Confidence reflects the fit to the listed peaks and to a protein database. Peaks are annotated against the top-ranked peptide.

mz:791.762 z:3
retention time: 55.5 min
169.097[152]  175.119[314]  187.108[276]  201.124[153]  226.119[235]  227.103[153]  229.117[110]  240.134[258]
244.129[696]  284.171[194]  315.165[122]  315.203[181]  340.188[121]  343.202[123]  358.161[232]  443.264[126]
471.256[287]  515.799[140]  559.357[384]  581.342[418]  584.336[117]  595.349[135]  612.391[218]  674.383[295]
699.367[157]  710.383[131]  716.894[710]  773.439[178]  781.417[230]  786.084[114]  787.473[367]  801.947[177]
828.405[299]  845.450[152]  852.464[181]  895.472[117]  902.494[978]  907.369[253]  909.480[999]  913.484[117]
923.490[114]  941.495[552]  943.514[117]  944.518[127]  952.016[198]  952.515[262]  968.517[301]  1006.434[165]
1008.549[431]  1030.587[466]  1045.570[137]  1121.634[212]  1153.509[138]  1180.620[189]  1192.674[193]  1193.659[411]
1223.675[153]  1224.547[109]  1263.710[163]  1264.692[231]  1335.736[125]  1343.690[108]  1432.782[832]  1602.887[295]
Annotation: 175.119 -> y1 +R | 559.357 -> y5 | 674.383 -> y6 +D | 787.473 -> y7 +I | 902.494 -> y8 +D | 1030.587 -> y9 +K | 515.799 -> y9++ | 1193.659 -> y10 +Y | 1264.692 -> y11 +A | 1335.736 -> y12 +A | 1432.782 -> y13 +P | 716.894 -> y13++ | 773.439 -> y14++ +I | 895.472 -> y16++ +DE | 952.016 -> y17++ +L | 244.129 -> b2 +KD | 315.165 -> b3 +A | 471.256 -> b5 +GV | 584.336 -> b6 +L | 699.367 -> b7 +D | 828.405 -> b8 +E | 941.495 -> b9 +I | 1180.620 -> b12 +PAA | 1343.690 -> b13 +Y | 226.119 -> b2-H2O | 227.103 -> b2-NH3 | 923.490 -> b9-H2O | 443.264 -> a5 | 786.084 -> parent-NH3+++ | 169.097 -> internal-PA | 201.124 -> internal-TV | 229.117 -> internal-LD | 240.134 -> internal-PAA | 340.188 -> internal-EIP | 358.161 -> internal-LDE | 952.515 -> y17++ iso1
Sequences that fit:
- KDAGVLDEIPAAYKDIDTVLAR (almost certain, 99%)
PTMs: none | Elemental formula: C105H173N27O35 | Theoretical neutral mass: 2372.2587 Da | Bonds covered: 16 of 21 | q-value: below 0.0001
Likely interfering peptide: RTLAGLPGSDIAAFVDDATGGSRE (3+), giving 968.517 -> b10 | 1153.509 -> y11 | 1223.675 -> b13 | 1224.547 -> y12

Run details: This sample is of Frankia alni ACN14a origin. Experimental condition: strain: ACN14a. Protein digestion was performed with trypsin. Instrument for these spectra: Q Exactive.